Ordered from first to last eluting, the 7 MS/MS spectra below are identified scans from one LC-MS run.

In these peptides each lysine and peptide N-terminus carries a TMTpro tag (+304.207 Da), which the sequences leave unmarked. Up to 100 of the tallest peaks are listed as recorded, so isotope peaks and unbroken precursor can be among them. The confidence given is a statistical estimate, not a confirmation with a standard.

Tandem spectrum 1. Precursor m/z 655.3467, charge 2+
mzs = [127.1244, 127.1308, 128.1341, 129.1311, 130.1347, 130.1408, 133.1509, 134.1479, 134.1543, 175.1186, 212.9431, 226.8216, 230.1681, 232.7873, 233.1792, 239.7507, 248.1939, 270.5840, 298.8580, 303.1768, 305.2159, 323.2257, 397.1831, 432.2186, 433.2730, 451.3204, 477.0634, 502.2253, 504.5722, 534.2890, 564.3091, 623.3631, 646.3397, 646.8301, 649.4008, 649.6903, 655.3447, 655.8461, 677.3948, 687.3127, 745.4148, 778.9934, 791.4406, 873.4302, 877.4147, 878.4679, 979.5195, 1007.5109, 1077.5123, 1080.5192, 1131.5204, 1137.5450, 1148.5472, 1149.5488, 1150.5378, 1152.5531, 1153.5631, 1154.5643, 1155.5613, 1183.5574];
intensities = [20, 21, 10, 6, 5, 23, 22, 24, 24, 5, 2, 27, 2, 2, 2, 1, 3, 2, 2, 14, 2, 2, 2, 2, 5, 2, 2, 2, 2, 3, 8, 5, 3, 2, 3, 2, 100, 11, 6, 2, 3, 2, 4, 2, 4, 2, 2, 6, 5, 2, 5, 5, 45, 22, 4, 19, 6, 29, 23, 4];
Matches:
1) QMINSEQR - 0.99
Fragment ions:
m/z 655.3447: precursor++
m/z 134.1543: reporter
m/z 134.1479: reporter
m/z 130.1408: reporter
m/z 133.1509: reporter
m/z 127.1308: reporter
m/z 127.1244: reporter
m/z 303.1768: y2+
m/z 655.8461: precursor++ isotope
m/z 128.1341: reporter
m/z 564.3091: b2+
m/z 129.1311: reporter
m/z 1007.5109: b6+
m/z 677.3948: b3+
m/z 175.1186: y1+
m/z 433.2730: b1+
m/z 130.1347: reporter
m/z 877.4147: y7+
m/z 791.4406: b4+
m/z 646.3397: precursor-H2O++
m/z 649.4008: a3+
m/z 878.4679: b5+
m/z 979.5195: a6+
m/z 305.2159: cleaved tag
m/z 502.2253: y4-NH3+
m/z 646.8301: precursor-NH3++
m/z 432.2186: y3+

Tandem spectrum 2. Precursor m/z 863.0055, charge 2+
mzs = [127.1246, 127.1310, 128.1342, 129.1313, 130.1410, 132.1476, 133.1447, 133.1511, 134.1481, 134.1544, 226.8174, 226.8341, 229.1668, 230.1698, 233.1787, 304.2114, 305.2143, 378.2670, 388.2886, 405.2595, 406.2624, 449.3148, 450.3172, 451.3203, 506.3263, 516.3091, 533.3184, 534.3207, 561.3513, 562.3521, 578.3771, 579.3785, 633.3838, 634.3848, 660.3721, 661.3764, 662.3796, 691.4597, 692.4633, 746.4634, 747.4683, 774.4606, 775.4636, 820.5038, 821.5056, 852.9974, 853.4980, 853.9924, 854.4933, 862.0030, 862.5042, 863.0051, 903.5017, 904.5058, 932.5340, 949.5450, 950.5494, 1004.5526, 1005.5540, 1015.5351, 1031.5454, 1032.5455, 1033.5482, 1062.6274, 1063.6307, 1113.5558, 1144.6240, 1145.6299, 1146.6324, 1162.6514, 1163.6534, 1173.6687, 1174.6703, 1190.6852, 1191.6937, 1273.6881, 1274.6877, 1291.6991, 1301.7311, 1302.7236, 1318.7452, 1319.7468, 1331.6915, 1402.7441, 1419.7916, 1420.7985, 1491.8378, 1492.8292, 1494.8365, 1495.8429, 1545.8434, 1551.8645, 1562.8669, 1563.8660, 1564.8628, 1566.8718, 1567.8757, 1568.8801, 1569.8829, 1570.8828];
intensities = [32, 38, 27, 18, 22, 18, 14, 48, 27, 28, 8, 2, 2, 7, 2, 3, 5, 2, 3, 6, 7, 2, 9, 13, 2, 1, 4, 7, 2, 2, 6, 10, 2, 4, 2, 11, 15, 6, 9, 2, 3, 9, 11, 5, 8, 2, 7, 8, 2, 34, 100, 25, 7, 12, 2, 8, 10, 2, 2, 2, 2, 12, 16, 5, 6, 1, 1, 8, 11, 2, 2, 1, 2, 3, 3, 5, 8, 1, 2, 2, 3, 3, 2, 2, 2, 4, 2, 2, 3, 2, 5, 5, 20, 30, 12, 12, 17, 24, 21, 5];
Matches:
1) TQQIEELQK - 0.99
Fragment ions:
m/z 133.1511: reporter
m/z 127.1310: reporter
m/z 127.1246: reporter
m/z 134.1544: reporter
m/z 134.1481: reporter
m/z 128.1342: reporter
m/z 863.0051: precursor++
m/z 130.1410: reporter
m/z 129.1313: reporter
m/z 132.1476: reporter
m/z 1033.5482: b6+
m/z 662.3796: b3+
m/z 133.1447: reporter
m/z 451.3203: y1+
m/z 904.5058: b5+
m/z 775.4636: b4+
m/z 1146.6324: b7+
m/z 950.5494: y5+
m/z 579.3785: y2+
m/z 692.4633: y3+
m/z 1274.6877: b8+
m/z 821.5056: y4+
m/z 406.2624: b1+
m/z 534.3207: b2+
m/z 1063.6307: y6+
m/z 305.2143: cleaved tag
m/z 634.3848: a3+
m/z 1319.7468: y8+
m/z 747.4683: a4+
m/z 1191.6937: y7+
m/z 1005.5540: a6+
m/z 660.3721: y8++
m/z 932.5340: y5-H2O+
m/z 1174.6703: y7-NH3+
m/z 378.2670: a1+
m/z 1015.5351: b6-H2O+
m/z 1302.7236: y8-NH3+
m/z 506.3263: a2+
m/z 1301.7311: y8-H2O+
m/z 516.3091: b2-H2O+

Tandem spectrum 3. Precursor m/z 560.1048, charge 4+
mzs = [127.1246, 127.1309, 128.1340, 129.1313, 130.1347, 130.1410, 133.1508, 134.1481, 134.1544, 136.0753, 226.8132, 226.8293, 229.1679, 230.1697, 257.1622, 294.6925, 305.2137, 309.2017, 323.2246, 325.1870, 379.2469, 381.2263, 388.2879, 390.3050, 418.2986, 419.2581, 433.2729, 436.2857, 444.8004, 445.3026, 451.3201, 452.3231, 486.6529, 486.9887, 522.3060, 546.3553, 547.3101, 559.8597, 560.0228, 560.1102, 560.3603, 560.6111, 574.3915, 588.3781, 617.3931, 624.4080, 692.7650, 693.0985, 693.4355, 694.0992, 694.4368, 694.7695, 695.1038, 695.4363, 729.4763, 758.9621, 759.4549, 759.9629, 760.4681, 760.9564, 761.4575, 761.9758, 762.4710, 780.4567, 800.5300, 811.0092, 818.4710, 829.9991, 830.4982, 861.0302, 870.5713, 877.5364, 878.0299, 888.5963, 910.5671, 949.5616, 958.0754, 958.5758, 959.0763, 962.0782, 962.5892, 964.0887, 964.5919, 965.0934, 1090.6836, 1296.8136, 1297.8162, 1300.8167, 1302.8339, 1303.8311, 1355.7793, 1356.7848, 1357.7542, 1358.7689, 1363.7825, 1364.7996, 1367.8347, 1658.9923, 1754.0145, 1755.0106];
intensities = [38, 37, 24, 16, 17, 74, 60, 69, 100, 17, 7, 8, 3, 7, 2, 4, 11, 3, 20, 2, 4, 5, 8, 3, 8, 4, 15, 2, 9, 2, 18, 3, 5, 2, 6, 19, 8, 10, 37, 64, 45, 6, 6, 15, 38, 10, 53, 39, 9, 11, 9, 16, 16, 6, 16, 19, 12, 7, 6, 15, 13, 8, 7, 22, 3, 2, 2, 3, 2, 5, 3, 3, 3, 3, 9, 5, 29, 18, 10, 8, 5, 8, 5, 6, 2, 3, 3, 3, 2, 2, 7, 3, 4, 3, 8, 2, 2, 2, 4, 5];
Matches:
1) QLAYPINKLHK - 0.99
Fragment ions:
m/z 134.1544: reporter
m/z 130.1410: reporter
m/z 134.1481: reporter
m/z 133.1508: reporter
m/z 617.3931: b3+
m/z 127.1246: reporter
m/z 127.1309: reporter
m/z 128.1340: reporter
m/z 780.4567: b4+
m/z 546.3553: b2+
m/z 451.3201: y1+
m/z 130.1347: reporter
m/z 136.0753: immonium Y
m/z 729.4763: y7++
m/z 129.1313: reporter
m/z 588.3781: y2+
m/z 433.2729: b1+
m/z 305.2137: cleaved tag
m/z 624.4080: y5++
m/z 486.6529: y7+++
m/z 294.6925: y2++
m/z 452.3231: y1+ isotope
m/z 870.5713: PINKL internal
m/z 811.0092: y8++
m/z 486.9887: y7+++ isotope
m/z 325.1870: PIN internal

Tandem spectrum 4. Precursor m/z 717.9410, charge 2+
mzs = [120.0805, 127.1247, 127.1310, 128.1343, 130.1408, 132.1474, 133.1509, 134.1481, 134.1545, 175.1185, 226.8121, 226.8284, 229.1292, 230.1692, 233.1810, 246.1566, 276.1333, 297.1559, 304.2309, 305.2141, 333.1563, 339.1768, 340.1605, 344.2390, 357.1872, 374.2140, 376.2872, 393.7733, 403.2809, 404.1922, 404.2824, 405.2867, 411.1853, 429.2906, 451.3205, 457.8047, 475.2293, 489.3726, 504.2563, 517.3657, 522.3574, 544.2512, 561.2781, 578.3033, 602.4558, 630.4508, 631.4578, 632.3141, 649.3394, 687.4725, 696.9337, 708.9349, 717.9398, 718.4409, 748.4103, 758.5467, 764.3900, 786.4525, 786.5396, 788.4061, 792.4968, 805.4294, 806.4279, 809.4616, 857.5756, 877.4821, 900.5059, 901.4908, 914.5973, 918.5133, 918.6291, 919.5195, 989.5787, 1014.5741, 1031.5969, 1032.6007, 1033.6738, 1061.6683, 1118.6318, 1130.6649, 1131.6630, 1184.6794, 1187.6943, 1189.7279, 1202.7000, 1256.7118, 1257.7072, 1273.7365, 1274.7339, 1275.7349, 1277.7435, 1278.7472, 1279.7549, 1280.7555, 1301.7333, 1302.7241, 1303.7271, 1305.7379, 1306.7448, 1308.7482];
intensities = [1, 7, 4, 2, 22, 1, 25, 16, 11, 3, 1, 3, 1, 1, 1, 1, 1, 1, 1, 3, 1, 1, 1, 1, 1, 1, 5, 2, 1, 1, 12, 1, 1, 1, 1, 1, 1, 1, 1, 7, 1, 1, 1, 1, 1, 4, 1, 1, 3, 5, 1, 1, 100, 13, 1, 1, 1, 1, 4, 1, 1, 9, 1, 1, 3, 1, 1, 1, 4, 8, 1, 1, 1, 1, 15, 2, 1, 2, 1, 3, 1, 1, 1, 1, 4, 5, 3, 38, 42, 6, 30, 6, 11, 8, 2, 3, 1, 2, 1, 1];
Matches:
1) VLLGVAGFQAR - 0.99
Fragment ions:
m/z 717.9398: precursor++
m/z 133.1509: reporter
m/z 130.1408: reporter
m/z 134.1481: reporter
m/z 1031.5969: y10+
m/z 718.4409: precursor++ isotope
m/z 404.2824: b1+
m/z 134.1545: reporter
m/z 805.4294: y8+
m/z 918.5133: y9+
m/z 127.1247: reporter
m/z 517.3657: b2+
m/z 687.4725: b4+
m/z 376.2872: a1+
m/z 786.5396: b5+
m/z 630.4508: b3+
m/z 127.1310: reporter
m/z 914.5973: b7+
m/z 175.1185: y1+
m/z 649.3394: y6+
m/z 305.2141: cleaved tag
m/z 857.5756: b6+
m/z 1032.6007: y10+ isotope
m/z 1061.6683: b8+
m/z 128.1343: reporter
m/z 708.9349: precursor-H2O++
m/z 748.4103: y7+
m/z 578.3033: y5+
m/z 120.0805: immonium F
m/z 132.1474: reporter
m/z 357.1872: y3-NH3+
m/z 806.4279: y8+ isotope
m/z 276.1333: AGF internal
m/z 632.3141: y6-NH3+
m/z 1033.6738: a8+
m/z 1014.5741: y10-NH3+
m/z 919.5195: y9+ isotope
m/z 788.4061: y8-NH3+
m/z 404.1922: AGFQ internal
m/z 1189.7279: b9+
m/z 561.2781: y5-NH3+
m/z 758.5467: a5+
m/z 246.1566: y2+
m/z 489.3726: a2+
m/z 374.2140: y3+
m/z 333.1563: GFQ internal
m/z 602.4558: a3+
m/z 901.4908: y9-NH3+
m/z 229.1292: y2-NH3+
m/z 504.2563: y4-NH3+
m/z 405.2867: b1+ isotope
m/z 631.4578: b3+ isotope

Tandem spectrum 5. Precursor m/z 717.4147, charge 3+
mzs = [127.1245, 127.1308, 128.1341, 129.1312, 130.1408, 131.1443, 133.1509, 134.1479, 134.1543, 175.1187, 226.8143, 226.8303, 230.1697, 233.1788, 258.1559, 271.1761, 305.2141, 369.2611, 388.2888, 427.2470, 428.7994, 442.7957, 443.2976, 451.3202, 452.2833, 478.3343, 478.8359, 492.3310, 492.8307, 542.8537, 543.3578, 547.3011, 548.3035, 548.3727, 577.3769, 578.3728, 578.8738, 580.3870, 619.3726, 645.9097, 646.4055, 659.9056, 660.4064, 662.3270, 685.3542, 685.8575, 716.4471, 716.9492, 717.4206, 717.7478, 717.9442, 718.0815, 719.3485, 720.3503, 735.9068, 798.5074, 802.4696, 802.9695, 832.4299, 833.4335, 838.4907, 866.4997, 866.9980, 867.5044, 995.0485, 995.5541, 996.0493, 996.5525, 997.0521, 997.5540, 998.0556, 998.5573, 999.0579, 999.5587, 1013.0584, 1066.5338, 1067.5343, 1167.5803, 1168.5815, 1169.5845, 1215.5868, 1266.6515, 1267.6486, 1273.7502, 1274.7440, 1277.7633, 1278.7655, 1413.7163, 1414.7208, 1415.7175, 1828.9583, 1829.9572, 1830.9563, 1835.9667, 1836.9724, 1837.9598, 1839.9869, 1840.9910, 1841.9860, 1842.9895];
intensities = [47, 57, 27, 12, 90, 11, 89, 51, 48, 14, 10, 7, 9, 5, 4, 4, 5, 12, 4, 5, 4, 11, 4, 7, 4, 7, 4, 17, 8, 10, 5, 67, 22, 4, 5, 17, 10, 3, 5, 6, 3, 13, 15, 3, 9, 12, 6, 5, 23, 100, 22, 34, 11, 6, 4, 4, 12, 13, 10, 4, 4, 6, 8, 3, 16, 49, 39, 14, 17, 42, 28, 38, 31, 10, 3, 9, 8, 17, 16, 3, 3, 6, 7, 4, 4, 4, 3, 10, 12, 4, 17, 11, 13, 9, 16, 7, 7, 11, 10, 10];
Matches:
1) KFVTAYLGDAGMLR - 0.99
Fragment ions:
m/z 130.1408: reporter
m/z 133.1509: reporter
m/z 547.3011: y5+
m/z 127.1308: reporter
m/z 134.1479: reporter
m/z 134.1543: reporter
m/z 127.1245: reporter
m/z 128.1341: reporter
m/z 548.3035: y5+ isotope
m/z 578.3728: b5++
m/z 1167.5803: y11+
m/z 492.3310: b3++
m/z 1168.5815: y11+ isotope
m/z 660.4064: b6++ isotope
m/z 175.1187: y1+
m/z 659.9056: b6++
m/z 802.9695: b9++ isotope
m/z 129.1312: reporter
m/z 1414.7208: y13+ isotope
m/z 802.4696: b9++
m/z 369.2611: b1++
m/z 719.3485: y7+
m/z 442.7957: b2++
m/z 131.1443: reporter
m/z 578.8738: b5++ isotope
m/z 832.4299: y8+
m/z 542.8537: b4++
m/z 1413.7163: y13+
m/z 1066.5338: y10+
m/z 1067.5343: y10+ isotope
m/z 492.8307: b3++ isotope
m/z 866.9980: b11++ isotope
m/z 1267.6486: y12+ isotope
m/z 720.3503: y7+ isotope
m/z 866.4997: b11++
m/z 1266.6515: y12+
m/z 305.2141: cleaved tag
m/z 543.3578: b4++ isotope
m/z 443.2976: b2++ isotope
m/z 833.4335: y8+ isotope
m/z 1415.7175: y13+ 2nd isotope
m/z 271.1761: y2-NH3+
m/z 1169.5845: y11+ 2nd isotope
m/z 662.3270: y6+
m/z 867.5044: b11++ 2nd isotope

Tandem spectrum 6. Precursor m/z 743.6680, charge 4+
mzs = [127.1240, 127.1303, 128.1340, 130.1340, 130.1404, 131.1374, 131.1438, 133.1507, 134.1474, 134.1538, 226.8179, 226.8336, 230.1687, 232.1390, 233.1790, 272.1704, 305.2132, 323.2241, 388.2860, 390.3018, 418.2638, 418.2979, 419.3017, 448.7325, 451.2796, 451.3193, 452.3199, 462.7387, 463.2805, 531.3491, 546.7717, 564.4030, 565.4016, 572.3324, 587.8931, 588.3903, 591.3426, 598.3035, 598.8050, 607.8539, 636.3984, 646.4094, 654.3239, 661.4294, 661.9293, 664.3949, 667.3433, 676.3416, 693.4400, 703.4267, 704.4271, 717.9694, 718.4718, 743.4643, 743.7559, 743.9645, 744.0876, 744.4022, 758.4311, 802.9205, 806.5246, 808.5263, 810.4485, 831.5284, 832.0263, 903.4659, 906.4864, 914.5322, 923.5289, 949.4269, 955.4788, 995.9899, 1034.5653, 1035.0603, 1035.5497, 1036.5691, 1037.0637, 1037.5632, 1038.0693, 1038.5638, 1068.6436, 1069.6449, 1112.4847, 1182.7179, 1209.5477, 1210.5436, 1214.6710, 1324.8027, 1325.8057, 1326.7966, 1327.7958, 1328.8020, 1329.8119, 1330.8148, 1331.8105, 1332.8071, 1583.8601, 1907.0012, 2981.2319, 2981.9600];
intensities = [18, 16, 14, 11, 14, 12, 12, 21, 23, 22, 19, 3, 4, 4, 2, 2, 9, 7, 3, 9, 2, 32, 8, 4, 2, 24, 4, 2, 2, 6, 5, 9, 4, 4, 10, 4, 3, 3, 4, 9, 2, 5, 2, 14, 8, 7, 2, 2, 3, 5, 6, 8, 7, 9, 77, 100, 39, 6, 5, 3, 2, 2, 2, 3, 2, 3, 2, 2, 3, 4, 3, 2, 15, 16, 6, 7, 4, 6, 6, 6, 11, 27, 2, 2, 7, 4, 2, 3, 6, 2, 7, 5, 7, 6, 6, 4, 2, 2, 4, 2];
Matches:
1) LKPGGIFLLNTPYSADEVWSR - 0.99
Fragment ions:
m/z 418.2979: b1+
m/z 134.1474: reporter
m/z 134.1538: reporter
m/z 133.1507: reporter
m/z 127.1240: reporter
m/z 127.1303: reporter
m/z 661.4294: b7++
m/z 130.1404: reporter
m/z 128.1340: reporter
m/z 131.1438: reporter
m/z 131.1374: reporter
m/z 130.1340: reporter
m/z 587.8931: b6++
m/z 390.3018: a1+
m/z 305.2132: cleaved tag
m/z 717.9694: b8++
m/z 419.3017: b1+ isotope
m/z 661.9293: b7++ isotope
m/z 718.4718: b8++ isotope
m/z 1209.5477: y10+
m/z 531.3491: b5++
m/z 1210.5436: y10+ isotope
m/z 949.4269: y8+
m/z 588.3903: b6++ isotope
m/z 831.5284: b10++
m/z 1112.4847: y9+
m/z 676.3416: y5+
m/z 832.0263: b10++ isotope

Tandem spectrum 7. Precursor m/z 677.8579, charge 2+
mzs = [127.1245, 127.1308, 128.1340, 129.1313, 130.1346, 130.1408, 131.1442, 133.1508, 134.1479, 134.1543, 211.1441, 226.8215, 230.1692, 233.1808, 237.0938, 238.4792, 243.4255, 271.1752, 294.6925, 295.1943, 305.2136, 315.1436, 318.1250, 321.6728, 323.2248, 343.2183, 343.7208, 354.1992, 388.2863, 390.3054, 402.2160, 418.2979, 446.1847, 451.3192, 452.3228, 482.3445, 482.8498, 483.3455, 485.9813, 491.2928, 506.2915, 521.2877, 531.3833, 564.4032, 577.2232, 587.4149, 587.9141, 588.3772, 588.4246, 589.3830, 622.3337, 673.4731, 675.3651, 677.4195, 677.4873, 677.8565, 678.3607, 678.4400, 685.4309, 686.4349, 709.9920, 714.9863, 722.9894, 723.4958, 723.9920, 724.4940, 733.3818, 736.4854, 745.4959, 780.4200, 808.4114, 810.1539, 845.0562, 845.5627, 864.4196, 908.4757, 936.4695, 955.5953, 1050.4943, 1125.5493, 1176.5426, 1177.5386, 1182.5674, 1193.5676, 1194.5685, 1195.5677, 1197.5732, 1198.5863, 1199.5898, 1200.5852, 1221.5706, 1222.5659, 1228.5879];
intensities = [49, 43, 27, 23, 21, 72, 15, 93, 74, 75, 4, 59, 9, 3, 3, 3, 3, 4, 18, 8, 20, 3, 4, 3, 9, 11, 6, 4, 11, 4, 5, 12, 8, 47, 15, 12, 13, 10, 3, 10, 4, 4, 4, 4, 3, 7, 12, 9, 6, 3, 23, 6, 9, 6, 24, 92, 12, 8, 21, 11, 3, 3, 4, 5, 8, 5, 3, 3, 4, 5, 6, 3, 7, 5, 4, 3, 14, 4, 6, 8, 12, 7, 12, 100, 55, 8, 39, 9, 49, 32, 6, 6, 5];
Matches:
1) WMWQMLR - 0.90
Fragment ions:
m/z 133.1508: reporter
m/z 677.8565: precursor++
m/z 134.1543: reporter
m/z 134.1479: reporter
m/z 130.1408: reporter
m/z 127.1245: reporter
m/z 127.1308: reporter
m/z 128.1340: reporter
m/z 129.1313: reporter
m/z 622.3337: b2+
m/z 130.1346: reporter
m/z 305.2136: cleaved tag
m/z 131.1442: reporter
m/z 936.4695: b4+
m/z 678.3607: precursor++ isotope
m/z 491.2928: b1+
m/z 808.4114: b3+
m/z 402.2160: y3-NH3+
m/z 780.4200: a3+
m/z 271.1752: y2-NH3+
m/z 864.4196: y6+
m/z 733.3818: y5+
m/z 908.4757: a4+

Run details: The peptides result from digestion with trypsin. The data come from Orbitrap Fusion Lumos.